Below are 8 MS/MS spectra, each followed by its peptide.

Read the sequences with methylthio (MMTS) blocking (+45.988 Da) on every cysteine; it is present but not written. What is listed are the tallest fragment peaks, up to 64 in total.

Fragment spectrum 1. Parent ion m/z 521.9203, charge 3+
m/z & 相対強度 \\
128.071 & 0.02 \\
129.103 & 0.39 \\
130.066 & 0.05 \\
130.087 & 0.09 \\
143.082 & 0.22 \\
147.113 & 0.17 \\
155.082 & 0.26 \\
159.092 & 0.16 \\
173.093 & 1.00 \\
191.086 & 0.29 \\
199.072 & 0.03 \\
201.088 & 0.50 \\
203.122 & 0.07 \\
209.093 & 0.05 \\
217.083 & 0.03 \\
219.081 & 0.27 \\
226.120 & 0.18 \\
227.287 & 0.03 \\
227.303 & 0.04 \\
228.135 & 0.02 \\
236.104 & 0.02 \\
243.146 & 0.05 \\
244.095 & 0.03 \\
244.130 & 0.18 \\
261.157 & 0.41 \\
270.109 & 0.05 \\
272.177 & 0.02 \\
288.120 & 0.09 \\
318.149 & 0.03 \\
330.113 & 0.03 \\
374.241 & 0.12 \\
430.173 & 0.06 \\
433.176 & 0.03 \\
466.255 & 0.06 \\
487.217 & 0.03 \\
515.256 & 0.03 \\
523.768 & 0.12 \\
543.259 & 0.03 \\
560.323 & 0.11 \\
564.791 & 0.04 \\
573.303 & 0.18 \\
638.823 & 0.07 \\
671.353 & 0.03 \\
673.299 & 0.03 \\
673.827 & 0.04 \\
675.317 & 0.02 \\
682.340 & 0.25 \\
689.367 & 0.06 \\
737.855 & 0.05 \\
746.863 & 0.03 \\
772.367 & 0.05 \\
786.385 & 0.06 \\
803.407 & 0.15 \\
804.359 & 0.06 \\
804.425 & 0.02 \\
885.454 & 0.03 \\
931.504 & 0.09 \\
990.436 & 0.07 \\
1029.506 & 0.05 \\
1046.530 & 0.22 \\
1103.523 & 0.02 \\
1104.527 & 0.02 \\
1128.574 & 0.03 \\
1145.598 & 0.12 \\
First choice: AESMVDKNEWINK (99%)
Mods: none | Calculated mass: 1562.7399 Da | Precursor error: -0.5 ppm | Backbone bonds with an ion: 12 of 12
Assigned peaks: y1-H2O 129.103, y1-NH3 130.087, y1 147.113, imm W 159.092, a2 173.093, internal SM-CO 191.086, internal ES-H2O 199.072, b2 201.088, internal ES 217.083, internal SM 219.081, internal IN 228.135, y2-H2O 243.146, internal NE 244.095, y2-NH3 244.130, y2 261.157, b3-H2O 270.109, b3 288.120, internal SMV 318.149, y3 374.241, internal NEW 430.173, internal SMVD 433.176, y7²⁺ 466.255, internal DKNE 487.217, y8-NH3²⁺ 515.256, y8²⁺ 523.768, internal NEWI 543.259, y4 560.323, y9-NH3²⁺ 564.791, y9²⁺ 573.303, y10²⁺ 638.823, y5-H2O 671.353, y11-NH3²⁺ 673.827, y11²⁺ 682.340, y5 689.367, y12-H2O²⁺ 737.855, y12²⁺ 746.863, y6-NH3 786.385, y6 803.407, y7 931.504, y8-NH3 1029.506, y8 1046.530, y9-NH3 1128.574, y9 1145.598

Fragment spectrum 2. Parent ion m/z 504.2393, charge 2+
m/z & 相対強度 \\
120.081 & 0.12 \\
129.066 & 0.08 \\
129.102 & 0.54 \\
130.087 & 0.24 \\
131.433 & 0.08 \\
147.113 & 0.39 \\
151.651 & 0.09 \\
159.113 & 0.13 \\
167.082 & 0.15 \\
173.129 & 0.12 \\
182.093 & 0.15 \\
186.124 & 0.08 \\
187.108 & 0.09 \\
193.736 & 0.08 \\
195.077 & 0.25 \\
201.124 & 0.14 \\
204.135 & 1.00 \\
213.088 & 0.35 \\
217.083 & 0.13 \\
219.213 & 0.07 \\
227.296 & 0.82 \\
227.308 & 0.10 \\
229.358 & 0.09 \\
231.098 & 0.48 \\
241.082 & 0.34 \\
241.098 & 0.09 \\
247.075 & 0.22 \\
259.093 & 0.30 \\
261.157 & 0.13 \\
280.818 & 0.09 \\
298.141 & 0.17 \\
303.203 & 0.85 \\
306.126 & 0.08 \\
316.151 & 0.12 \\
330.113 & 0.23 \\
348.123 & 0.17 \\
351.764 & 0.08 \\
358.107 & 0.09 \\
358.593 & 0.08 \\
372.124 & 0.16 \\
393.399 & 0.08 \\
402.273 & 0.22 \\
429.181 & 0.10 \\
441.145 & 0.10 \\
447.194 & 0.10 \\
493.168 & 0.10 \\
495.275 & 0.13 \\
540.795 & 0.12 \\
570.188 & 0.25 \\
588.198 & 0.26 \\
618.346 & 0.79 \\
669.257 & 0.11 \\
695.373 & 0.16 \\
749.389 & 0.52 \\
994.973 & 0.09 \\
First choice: EEMDTVVGK (99%)
Mods: none | Calculated mass: 1006.4641 Da | Precursor error: -0.1 ppm | Backbone bonds with an ion: 6 of 8
Assigned peaks: y1-H2O 129.102, y1-NH3 130.087, y1 147.113, internal TV-CO 173.129, y2-H2O 186.124, y2-NH3 187.108, internal TV 201.124, y2 204.135, internal DT 217.083, a2 231.098, b2-H2O 241.082, internal MD 247.075, b2 259.093, internal DTV-H2O 298.141, y3 303.203, internal DTV 316.151, internal MDT-H2O 330.113, internal MDT 348.123, b3-H2O 372.124, y4 402.273, internal MDTV 447.194, b5-H2O 588.198, y6 618.346, y7 749.389

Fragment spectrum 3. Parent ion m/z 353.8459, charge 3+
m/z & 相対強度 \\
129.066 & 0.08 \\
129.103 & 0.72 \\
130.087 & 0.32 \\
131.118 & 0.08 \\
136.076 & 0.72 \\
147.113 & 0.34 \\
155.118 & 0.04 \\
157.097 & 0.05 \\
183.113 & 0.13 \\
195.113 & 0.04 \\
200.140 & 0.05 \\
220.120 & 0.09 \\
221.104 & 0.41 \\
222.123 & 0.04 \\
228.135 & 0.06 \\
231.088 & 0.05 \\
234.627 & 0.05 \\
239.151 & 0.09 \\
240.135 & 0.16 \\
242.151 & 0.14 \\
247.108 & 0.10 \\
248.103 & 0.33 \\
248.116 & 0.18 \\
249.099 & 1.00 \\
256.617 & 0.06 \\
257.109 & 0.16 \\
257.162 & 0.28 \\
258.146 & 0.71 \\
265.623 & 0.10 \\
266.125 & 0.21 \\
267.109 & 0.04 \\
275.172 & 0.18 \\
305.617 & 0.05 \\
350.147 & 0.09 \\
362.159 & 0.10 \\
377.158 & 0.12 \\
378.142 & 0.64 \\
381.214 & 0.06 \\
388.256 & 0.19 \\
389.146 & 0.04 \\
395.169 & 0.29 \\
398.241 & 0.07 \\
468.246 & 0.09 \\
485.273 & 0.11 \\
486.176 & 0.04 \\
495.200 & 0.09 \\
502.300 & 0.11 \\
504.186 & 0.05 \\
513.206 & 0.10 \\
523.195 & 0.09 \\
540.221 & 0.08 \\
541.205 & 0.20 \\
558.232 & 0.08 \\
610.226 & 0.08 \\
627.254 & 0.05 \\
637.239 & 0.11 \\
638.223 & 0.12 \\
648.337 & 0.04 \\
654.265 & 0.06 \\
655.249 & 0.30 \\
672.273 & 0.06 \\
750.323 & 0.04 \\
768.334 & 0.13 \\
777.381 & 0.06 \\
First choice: QHEYNLQK (99%)
Mods: none | Calculated mass: 1058.5145 Da | Precursor error: +1.3 ppm | Backbone bonds with an ion: 6 of 7
Assigned peaks: y1-H2O 129.103, y1-NH3 130.087, imm Y 136.076, y1 147.113, internal NL-CO 200.140, internal NL 228.135, internal LQ 242.151, b2-H2O 248.116, b2-NH3 249.099, y2-H2O 257.162, y2-NH3 258.146, b2 266.125, internal HE 267.109, y2 275.172, b3-H2O 377.158, b3-NH3 378.142, y3 388.256, b3 395.169, y4-NH3 485.273, y4 502.300, b4-H2O 540.221, b4-NH3 541.205, b4 558.232, y5-NH3 648.337, b5-H2O 654.265, b5-NH3 655.249, b5 672.273, b6-NH3 768.334, y6-NH3 777.381

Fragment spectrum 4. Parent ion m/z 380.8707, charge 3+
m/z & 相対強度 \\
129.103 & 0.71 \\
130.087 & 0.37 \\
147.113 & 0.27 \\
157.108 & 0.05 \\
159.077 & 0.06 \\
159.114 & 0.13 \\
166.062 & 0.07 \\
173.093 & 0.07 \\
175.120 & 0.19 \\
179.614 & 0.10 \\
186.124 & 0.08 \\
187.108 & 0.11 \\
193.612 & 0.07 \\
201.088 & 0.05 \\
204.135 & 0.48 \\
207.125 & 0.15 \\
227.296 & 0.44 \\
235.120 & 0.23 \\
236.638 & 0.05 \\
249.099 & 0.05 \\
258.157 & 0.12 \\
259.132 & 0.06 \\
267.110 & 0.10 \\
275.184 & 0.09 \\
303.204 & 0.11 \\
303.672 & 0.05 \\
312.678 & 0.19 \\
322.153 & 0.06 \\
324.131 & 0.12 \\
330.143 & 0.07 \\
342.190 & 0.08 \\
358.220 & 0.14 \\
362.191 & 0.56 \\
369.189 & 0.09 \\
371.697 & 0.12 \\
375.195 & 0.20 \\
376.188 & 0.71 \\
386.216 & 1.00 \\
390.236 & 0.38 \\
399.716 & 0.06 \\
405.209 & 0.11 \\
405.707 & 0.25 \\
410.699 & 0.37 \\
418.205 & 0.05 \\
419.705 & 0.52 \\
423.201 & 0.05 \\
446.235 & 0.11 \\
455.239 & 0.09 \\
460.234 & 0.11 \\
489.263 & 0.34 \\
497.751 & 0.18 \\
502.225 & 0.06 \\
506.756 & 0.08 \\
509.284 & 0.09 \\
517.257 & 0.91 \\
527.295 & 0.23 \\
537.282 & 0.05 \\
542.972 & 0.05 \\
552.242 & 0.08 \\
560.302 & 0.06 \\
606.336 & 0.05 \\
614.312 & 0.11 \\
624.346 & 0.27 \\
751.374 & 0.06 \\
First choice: RTQMPHSVGK (99%)
Mods: none | Calculated mass: 1139.5870 Da | Precursor error: +2.9 ppm | Backbone bonds with an ion: 8 of 9
Assigned peaks: y1-H2O 129.103, y1-NH3 130.087, y1 147.113, y2-H2O 186.124, y2-NH3 187.108, b3²⁺ 193.612, y2 204.135, internal PH-CO 207.125, internal PH 235.120, b2 258.157, b4²⁺ 259.132, y3 303.204, y6-H2O²⁺ 303.672, y6²⁺ 312.678, internal PHS 322.153, a3 358.220, b3-NH3 369.189, parent-NH3³⁺ 375.195, b6²⁺ 376.188, b3 386.216, y4 390.236, b7-H2O²⁺ 410.699, b7²⁺ 419.705, b8-H2O²⁺ 460.234, a4 489.263, b9²⁺ 497.751, y5-H2O 509.284, b4 517.257, y5 527.295, y6-H2O 606.336, b5 614.312, y6 624.346, b6 751.374

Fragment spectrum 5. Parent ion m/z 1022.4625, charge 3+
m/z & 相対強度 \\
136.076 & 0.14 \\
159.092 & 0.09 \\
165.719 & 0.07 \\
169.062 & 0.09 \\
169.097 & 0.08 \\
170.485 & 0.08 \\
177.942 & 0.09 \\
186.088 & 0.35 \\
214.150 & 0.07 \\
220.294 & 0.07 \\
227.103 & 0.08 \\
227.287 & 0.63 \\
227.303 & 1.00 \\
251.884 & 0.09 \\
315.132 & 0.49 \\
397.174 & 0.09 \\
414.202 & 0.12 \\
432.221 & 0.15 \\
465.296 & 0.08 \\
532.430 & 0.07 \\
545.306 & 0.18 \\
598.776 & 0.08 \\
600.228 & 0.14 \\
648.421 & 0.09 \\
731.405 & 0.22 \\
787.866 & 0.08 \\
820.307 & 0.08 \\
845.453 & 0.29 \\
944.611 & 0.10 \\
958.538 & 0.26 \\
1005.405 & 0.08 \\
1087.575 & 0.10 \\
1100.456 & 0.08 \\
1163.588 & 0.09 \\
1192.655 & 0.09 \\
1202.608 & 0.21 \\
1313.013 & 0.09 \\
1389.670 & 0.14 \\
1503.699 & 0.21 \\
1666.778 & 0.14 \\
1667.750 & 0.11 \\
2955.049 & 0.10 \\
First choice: GQEVPASDNDSWLYDGEDELNSVLQER (99%)
Mods: none | Calculated mass: 3064.3534 Da | Precursor error: +4.0 ppm | Backbone bonds with an ion: 13 of 26
Assigned peaks: imm Y 136.076, imm W 159.092, b2-NH3 169.062, internal PA 169.097, b2 186.088, b3 315.132, b4-NH3 397.174, b4 414.202, y3 432.221, y4 545.306, internal PASDND 600.228, y6 731.405, y7 845.453, y8 958.538, y9 1087.575, b11 1100.456, y10 1202.608, y13 1503.699, y14 1666.778

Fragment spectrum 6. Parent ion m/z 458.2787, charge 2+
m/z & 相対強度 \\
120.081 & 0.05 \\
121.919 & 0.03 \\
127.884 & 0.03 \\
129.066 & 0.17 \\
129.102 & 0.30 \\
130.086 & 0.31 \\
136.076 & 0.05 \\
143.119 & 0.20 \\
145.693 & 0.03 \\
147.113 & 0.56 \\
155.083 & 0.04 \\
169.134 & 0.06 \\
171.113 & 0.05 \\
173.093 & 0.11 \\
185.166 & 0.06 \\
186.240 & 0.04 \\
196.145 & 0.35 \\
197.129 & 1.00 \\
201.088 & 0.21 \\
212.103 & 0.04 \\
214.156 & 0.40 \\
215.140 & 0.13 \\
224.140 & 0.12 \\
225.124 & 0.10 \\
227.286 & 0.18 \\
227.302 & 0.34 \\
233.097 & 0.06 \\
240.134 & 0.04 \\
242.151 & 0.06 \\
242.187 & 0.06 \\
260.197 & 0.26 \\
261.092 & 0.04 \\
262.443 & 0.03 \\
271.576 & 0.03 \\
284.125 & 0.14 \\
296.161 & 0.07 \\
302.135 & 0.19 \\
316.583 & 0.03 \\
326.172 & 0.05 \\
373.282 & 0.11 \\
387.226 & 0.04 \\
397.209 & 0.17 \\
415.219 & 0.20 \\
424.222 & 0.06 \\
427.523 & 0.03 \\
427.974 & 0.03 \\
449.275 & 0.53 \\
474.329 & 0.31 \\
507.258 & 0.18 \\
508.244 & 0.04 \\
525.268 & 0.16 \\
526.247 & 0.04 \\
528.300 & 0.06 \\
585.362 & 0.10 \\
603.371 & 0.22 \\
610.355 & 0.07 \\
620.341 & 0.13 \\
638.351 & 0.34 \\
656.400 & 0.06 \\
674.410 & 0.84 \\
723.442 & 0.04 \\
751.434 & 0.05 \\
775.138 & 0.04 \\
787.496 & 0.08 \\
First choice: QIAETLIK (99%)
Mods: none | Calculated mass: 914.5437 Da | Precursor error: -0.9 ppm | Backbone bonds with an ion: 7 of 7
Assigned peaks: y1-H2O 129.102, y1-NH3 130.086, y1 147.113, internal AE-CO 173.093, internal TL-H2O 197.129, internal AE 201.088, a2 214.156, internal TL 215.140, b2-H2O 224.140, b2-NH3 225.124, b2 242.151, y2-H2O 242.187, y2 260.197, internal AET-H2O 284.125, b3-NH3 296.161, internal AET 302.135, y3 373.282, internal IAET 415.219, b4-H2O 424.222, parent-H2O²⁺ 449.275, y4 474.329, b5-H2O 525.268, b5-NH3 526.247, y5-H2O 585.362, y5 603.371, b6-H2O 638.351, y6-H2O 656.400, y6 674.410, b7-H2O 751.434, y7 787.496

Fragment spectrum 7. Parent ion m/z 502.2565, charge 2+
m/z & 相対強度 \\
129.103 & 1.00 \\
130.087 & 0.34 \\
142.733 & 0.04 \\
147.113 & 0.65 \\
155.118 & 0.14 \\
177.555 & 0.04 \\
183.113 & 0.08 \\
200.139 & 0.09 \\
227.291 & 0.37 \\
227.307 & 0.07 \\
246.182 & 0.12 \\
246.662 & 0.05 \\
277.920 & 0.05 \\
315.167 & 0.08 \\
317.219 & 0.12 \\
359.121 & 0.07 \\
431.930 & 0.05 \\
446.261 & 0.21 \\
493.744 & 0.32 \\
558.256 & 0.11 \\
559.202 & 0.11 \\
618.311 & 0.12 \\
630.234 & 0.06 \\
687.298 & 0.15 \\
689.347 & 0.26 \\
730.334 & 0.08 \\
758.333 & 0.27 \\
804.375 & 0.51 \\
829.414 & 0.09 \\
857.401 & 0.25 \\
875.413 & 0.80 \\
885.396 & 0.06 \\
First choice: KADAGDEAVK (99%)
Mods: none | Calculated mass: 1002.4982 Da | Precursor error: +0.3 ppm | Backbone bonds with an ion: 8 of 9
Assigned peaks: y1-H2O 129.103, y1-NH3 130.087, y1 147.113, b2-NH3 183.113, b2 200.139, y2 246.182, b3 315.167, y3 317.219, internal DAGD 359.121, y4 446.261, parent-NH3²⁺ 493.744, b6 558.256, y6 618.311, b7 687.298, y7 689.347, a8 730.334, b8 758.333, y8 804.375, b9 857.401, y9 875.413

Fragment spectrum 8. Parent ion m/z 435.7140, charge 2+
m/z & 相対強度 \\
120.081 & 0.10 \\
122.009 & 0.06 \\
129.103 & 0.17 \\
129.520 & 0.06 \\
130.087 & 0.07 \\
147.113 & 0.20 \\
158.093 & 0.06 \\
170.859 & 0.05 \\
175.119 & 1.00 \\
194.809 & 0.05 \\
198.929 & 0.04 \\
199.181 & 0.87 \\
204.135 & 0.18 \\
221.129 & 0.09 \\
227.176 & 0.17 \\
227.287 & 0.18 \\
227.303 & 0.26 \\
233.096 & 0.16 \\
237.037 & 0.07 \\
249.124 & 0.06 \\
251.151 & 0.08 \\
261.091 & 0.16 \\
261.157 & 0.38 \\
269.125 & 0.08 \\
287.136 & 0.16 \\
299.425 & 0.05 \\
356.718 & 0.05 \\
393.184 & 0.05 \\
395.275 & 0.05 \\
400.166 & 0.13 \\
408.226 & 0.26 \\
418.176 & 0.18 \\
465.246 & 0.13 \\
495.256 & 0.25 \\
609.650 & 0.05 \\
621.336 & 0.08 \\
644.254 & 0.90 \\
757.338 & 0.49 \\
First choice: ILCSFGGK (99%)
Mods: only the fixed ones | Calculated mass: 869.4139 Da | Precursor error: -0.6 ppm | Backbone bonds with an ion: 7 of 7
Assigned peaks: imm F 120.081, y1-H2O 129.103, y1-NH3 130.087, y1 147.113, a2 199.181, y2 204.135, b2 227.176, internal CS 237.037, y3 261.157, y4 408.226, y5 495.256, y6 644.254, y7 757.338

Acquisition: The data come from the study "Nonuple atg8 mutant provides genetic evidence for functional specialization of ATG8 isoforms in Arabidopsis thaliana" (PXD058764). The sample was taken from Arabidopsis thaliana. Sample conditions: strain: Col-0; material: seedlings, 7-day-old; extract: streptavidin pull-down of biotinylated proteins, on-bead trypsin digest. Digestion was done with trypsin. How were the spectra acquired? On Orbitrap Exploris 480, using HCD.